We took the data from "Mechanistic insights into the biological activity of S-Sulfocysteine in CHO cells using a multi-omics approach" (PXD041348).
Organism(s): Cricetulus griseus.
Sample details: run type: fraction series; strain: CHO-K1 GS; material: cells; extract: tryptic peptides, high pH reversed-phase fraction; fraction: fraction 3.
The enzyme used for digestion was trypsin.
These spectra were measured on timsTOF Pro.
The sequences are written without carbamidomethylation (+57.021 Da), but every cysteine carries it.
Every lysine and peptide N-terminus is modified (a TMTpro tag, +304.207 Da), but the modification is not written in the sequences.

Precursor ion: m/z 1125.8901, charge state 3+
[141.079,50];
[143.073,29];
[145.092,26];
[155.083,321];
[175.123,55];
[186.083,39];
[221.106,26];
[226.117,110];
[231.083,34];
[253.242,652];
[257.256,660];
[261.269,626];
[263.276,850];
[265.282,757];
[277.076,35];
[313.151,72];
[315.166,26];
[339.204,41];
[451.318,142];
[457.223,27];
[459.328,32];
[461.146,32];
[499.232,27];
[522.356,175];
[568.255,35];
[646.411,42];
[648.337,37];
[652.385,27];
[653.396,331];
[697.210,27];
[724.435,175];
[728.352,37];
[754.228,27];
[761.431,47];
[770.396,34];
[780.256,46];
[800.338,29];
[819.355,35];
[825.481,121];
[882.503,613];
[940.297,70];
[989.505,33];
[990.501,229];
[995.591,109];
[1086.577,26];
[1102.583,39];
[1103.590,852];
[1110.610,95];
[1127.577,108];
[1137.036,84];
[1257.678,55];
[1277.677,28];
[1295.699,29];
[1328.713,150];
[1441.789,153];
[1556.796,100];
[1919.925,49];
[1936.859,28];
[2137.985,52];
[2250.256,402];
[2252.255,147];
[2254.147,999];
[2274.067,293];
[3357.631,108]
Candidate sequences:
  VLEDNDLPGAICSMTCGGADIGTAMAK (99%)
PTMs: only the fixed ones | Error: +0.3 ppm | Backbone bonds with an ion: 19 of 26 | Measured neutral mass: 3374.648 Da
Ion assignments:
[141.079,50] <?>;
[143.073,29] <?>;
[145.092,26] <?>;
[155.083,321] <?>;
[175.123,55] <?>;
[186.083,39] <?>;
[221.106,26] <?>;
[226.117,110] <internal-PGA>;
[231.083,34] <?>;
[253.242,652] <?>;
[257.256,660] <?>;
[261.269,626] <?>;
[263.276,850] <?>;
[265.282,757] <?>;
[277.076,35] <?>;
[313.151,72] <?>;
[315.166,26] <?>;
[339.204,41] <internal-LPGA>;
[451.318,142] <y1>;
[457.223,27] <?>;
[459.328,32] <?>;
[461.146,32] <?>;
[499.232,27] <internal-PGAIC>;
[522.356,175] <y2>;
[568.255,35] <?>;
[646.411,42] <b3>;
[648.337,37] <?>;
[652.385,27] <?>;
[653.396,331] <y3>;
[697.210,27] <?>;
[724.435,175] <y4>;
[728.352,37] <y12++>;
[754.228,27] <?>;
[761.431,47] <b4>;
[770.396,34] <?>;
[780.256,46] <?>;
[800.338,29] <?>;
[819.355,35] <?>;
[825.481,121] <y5>;
[882.503,613] <y6>;
[940.297,70] <?>;
[989.505,33] <?>;
[990.501,229] <b6>;
[995.591,109] <y7>;
[1086.577,26] <b7-NH3>;
[1102.583,39] <?>;
[1103.590,852] <b7>;
[1110.610,95] <y8>;
[1127.577,108] <?>;
[1137.036,84] <y20++>;
[1257.678,55] <b9>;
[1277.677,28] <y11-H2O>;
[1295.699,29] <y11>;
[1328.713,150] <b10>;
[1441.789,153] <b11>;
[1556.796,100] <y13>;
[1919.925,49] <?>;
[1936.859,28] <?>;
[2137.985,52] <b17>;
[2250.256,402] <?>;
[2252.255,147] <?>;
[2254.147,999] <?>;
[2274.067,293] <?>;
[3357.631,108] <?>